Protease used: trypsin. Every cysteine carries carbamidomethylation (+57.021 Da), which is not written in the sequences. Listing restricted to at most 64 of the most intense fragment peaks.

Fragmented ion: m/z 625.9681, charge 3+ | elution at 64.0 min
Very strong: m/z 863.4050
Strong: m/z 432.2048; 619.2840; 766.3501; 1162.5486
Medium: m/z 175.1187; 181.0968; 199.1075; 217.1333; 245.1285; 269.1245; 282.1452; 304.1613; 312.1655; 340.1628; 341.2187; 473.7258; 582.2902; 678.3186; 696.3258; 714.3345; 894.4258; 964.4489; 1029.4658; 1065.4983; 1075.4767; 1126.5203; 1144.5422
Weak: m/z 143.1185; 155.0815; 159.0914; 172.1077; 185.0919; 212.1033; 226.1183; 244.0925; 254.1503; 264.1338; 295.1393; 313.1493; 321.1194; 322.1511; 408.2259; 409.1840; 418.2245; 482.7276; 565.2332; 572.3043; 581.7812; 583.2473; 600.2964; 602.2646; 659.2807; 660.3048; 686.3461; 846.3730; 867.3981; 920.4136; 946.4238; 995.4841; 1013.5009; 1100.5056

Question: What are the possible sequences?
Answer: GGPGASSSLPTTPFWEER, probability 99%

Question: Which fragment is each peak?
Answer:
GP internal	155.0815
imm W	159.0914
y1	175.1187
PT-18 internal	181.0968
PT internal	199.1075
b3	212.1033
PF-28 internal	217.1333
PGA internal	226.1183
PF internal	245.1285
b4	269.1245
y2	304.1613
a5	312.1655
PGAS internal	313.1493
b5-18	322.1511
b5	340.1628
b6-18	409.1840
y6^2	432.2048
y7-18^2	473.7258
y7^2	482.7276
y9^2	581.7812
b8-18	583.2473
y4-17	602.2646
y4	619.2840
a9	686.3461
b9-18	696.3258
b9	714.3345
y5	766.3501
y6-17	846.3730
y6	863.4050
b11-18	894.4258
y7	964.4489
b12-18	995.4841
b12	1013.5009
y8	1065.4983
y9-18	1144.5422
y9	1162.5486

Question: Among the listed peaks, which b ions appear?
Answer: b3, b4, b5, b9 and b12.

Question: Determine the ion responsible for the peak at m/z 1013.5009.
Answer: Ion b12 is the peak at m/z 1013.5009: the first 12 residues (GGPGASSSLPTT), charge 1+.

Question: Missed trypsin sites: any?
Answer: Zero missed sites.